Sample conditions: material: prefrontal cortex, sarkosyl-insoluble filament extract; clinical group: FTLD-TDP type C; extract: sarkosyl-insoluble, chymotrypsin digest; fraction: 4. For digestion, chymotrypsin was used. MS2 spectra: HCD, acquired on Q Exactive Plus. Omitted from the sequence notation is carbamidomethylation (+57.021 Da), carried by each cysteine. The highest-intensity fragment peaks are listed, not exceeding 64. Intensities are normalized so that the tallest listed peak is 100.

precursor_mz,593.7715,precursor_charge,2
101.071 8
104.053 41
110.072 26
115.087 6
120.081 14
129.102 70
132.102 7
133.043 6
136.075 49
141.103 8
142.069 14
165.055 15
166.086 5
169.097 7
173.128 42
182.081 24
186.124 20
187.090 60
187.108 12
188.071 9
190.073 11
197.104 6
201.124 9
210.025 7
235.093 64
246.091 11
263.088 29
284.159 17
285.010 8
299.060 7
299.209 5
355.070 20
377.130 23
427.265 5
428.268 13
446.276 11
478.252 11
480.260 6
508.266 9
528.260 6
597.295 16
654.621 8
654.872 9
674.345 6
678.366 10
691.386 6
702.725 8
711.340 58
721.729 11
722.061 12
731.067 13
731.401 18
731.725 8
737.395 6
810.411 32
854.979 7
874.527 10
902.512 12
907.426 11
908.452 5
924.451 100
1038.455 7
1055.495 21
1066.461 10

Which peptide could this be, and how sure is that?
  MMNVNTRGTY, 99%

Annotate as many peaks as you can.
Imm-M = 104.05 | Imm-Y = 136.08 | y1+ = 182.08 | a2+ = 235.09 | int(MN) = 246.09 | b2+ = 263.09 | b3+ = 377.13 | y5+ = 597.30 | y6+ = 711.34 | y7+ = 810.41 | y8-NH3+ = 907.43 | y8+ = 924.45 | y9-NH3+ = 1038.46 | y9+ = 1055.50

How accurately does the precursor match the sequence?
From the calculated m/z, 593.7708, an error of +1.2 ppm follows.

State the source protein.
Hydroxysteroid dehydrogenase-like protein 2 (HSDL2, Q6YN16), residues 121 to 130.

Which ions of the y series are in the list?
y1, y5, y6, y7, y8 and y9.